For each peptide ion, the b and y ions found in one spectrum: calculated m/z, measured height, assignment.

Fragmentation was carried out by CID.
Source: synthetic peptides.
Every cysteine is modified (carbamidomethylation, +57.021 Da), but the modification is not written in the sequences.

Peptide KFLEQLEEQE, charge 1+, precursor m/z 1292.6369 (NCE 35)
1164.542 -- 30 = y9
1145.584 -- 39 = b9
1017.525 -- 100 = b8
1017.474 -- 100 = y8
904.389 -- 9 = y7
888.483 -- 47 = b7
775.347 -- 14 = y6
759.440 -- 35 = b6
647.288 -- 22 = y5
646.356 -- 13 = b5
534.204 -- 3 = y4
518.297 -- 11 = b4
405.162 -- 1 = y3
389.255 -- 5 = b3

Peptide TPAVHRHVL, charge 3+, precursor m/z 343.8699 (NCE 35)
760.458 -- 1 = y6
662.373 -- 1 = b6
661.389 -- 1 = y5
524.330 -- 1 = y4
506.272 -- 1 = b5
464.777 -- 100 = y8^2
449.754 -- 17 = b8^2
416.251 -- 64 = y7^2
400.220 -- 9 = b7^2
380.732 -- 5 = y6^2
369.213 -- 1 = b4
368.229 -- 1 = y3
331.690 -- 5 = b6^2
331.198 -- 5 = y5^2
270.145 -- 1 = b3
262.669 -- 1 = y4^2
253.640 -- 1 = b5^2
231.170 -- 2 = y2
199.108 -- 6 = b2
132.102 -- 3 = y1

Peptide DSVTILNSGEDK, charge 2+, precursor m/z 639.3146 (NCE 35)
1162.595 -- 1 = y11
1131.516 -- 2 = b11
1075.563 -- 2 = y10
1016.490 -- 6 = b10
976.495 -- 100 = y9
887.447 -- 5 = b9
875.447 -- 24 = y8
830.425 -- 2 = b8
762.363 -- 68 = y7
743.393 -- 6 = b7
649.279 -- 24 = y6
581.801 -- 6 = y11^2
538.285 -- 9 = y10^2
535.236 -- 9 = y5
516.266 -- 10 = b5
488.751 -- 4 = y9^2
448.204 -- 5 = y4
438.227 -- 1 = y8^2
403.182 -- 9 = b4
391.182 -- 2 = y3
325.143 -- 1 = y6^2
302.135 -- 6 = b3
262.140 -- 3 = y2
203.066 -- 1 = b2

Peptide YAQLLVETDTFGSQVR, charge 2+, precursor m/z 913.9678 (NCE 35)
1652.817 -- 14 = b15
1553.748 -- 6 = b14
1464.769 -- 8 = y13
1425.690 -- 7 = b13
1351.685 -- 24 = y12
1338.658 -- 22 = b12
1281.636 -- 18 = b11
1238.601 -- 74 = y11
1139.533 -- 100 = y10
1134.568 -- 23 = b10
1033.520 -- 14 = b9
1010.490 -- 51 = y9
918.493 -- 3 = b8
909.442 -- 5 = y8
832.436 -- 1 = y15^2
817.445 -- 26 = b7
796.918 -- 8 = y14^2
794.416 -- 38 = y7
732.888 -- 1 = y13^2
693.368 -- 31 = y6
688.403 -- 43 = b6
676.346 -- 1 = y12^2
619.804 -- 1 = y11^2
589.334 -- 27 = b5
570.270 -- 1 = y10^2
546.299 -- 52 = y5
489.278 -- 28 = y4
476.250 -- 9 = b4
455.225 -- 1 = y8^2
402.246 -- 8 = y3
363.166 -- 7 = b3
274.187 -- 3 = y2

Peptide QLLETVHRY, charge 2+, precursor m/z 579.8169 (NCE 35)
1030.568 -- 1 = y8
977.553 -- 7 = b8
917.484 -- 61 = y7
821.452 -- 15 = b7
804.400 -- 53 = y6
684.393 -- 5 = b6
675.357 -- 52 = y5
585.324 -- 2 = b5
574.310 -- 23 = y4
515.788 -- 13 = y8^2
489.280 -- 100 = b8^2
484.277 -- 11 = b4
475.241 -- 70 = y3
459.246 -- 54 = y7^2
411.229 -- 1 = b7^2
402.704 -- 10 = y6^2
355.234 -- 19 = b3
338.182 -- 60 = y2
287.658 -- 1 = y4^2
242.150 -- 15 = b2
182.081 -- 67 = y1

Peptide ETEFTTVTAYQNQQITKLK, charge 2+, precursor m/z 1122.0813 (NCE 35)
1983.966 -- 1 = b17
1884.023 -- 1 = y16
1855.871 -- 1 = b16
1754.823 -- 3 = b15
1736.954 -- 9 = y15
1641.739 -- 1 = b14
1635.906 -- 13 = y14
1534.859 -- 19 = y13
1513.681 -- 1 = b13
1435.790 -- 100 = y12
1385.622 -- 1 = b12
1334.743 -- 38 = y11
1271.579 -- 2 = b11
1263.706 -- 54 = y10
1143.520 -- 1 = b10
1100.642 -- 30 = y9
1049.029 -- 4 = b18^2
1007.036 -- 5 = y17^2
992.487 -- 1 = b17^2
980.457 -- 3 = b9
972.584 -- 22 = y8
909.420 -- 2 = b8
868.981 -- 13 = y15^2
858.541 -- 5 = y7
818.457 -- 8 = y14^2
808.372 -- 3 = b7
767.933 -- 1 = y13^2
730.482 -- 5 = y6
709.304 -- 3 = b6
667.875 -- 1 = y11^2
632.356 -- 1 = y10^2
608.256 -- 1 = b5
602.424 -- 5 = y5
507.209 -- 2 = b4
489.340 -- 14 = y4
388.292 -- 3 = y3
360.140 -- 2 = b3